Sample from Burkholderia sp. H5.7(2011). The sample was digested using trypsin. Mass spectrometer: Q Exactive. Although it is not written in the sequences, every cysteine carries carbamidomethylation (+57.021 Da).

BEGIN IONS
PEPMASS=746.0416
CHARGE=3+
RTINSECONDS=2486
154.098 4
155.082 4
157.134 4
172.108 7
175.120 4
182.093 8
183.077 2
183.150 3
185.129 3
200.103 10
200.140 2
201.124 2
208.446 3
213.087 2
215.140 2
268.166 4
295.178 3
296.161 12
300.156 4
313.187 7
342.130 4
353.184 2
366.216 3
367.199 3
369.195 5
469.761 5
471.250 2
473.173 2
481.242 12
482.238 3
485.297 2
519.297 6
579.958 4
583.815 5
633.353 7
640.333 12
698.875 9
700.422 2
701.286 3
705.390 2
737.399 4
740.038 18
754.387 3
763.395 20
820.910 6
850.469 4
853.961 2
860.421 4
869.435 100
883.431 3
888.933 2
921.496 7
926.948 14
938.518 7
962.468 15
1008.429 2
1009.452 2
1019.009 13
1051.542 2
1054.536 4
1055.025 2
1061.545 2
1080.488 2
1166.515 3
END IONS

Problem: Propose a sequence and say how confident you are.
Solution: {"QALADPDEMVEVPGLGERGPR": "99%"}

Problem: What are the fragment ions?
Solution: 869.44 [y16 2+]; 763.40 [y14 2+]; 740.04 [precursor-H2O 3+]; 962.47 [y18 2+]; 926.95 [y17 2+]; 1019.01 [y19 2+]; 481.24 [b5-H2O]; 296.16 [b3-NH3]; 200.10 [b2]; 698.88 [y13 2+]; 182.09 [b2-H2O]; 313.19 [b3]; 172.11 [a2]; 938.52 [y9]; 921.50 [y9-NH3]; 633.35 [y12 2+]; 820.91 [y15 2+]; 519.30 [y10 2+]; 469.76 [y9 2+]; 583.82 [y11 2+]; 300.16 [int. LAD]; 155.08 [int. PG]; 1054.54 [y20 2+]; 268.17 [int. PGL]; 175.12 [y1]; 860.42 [y16-H2O 2+]; 342.13 [int. PDE]; 157.13 [int. AL-CO]; 367.20 [b4-NH3]; 366.22 [b4-H2O]; 295.18 [b3-H2O]; 185.13 [int. AL]; 754.39 [y14-H2O 2+]; 701.29 [int. PDEMVE]; 213.09 [int. DP]; 473.17 [int. PDEM]; 183.08 [b2-NH3]; 485.30 [y4]

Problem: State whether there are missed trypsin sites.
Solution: Missed after R18; count 1.

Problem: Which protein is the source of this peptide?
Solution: Cell division protein FtsA (ftsA, A0A081V0A9, Burkholderia cepacia), residues 265 to 285; it is shared, with other genes numbering 1.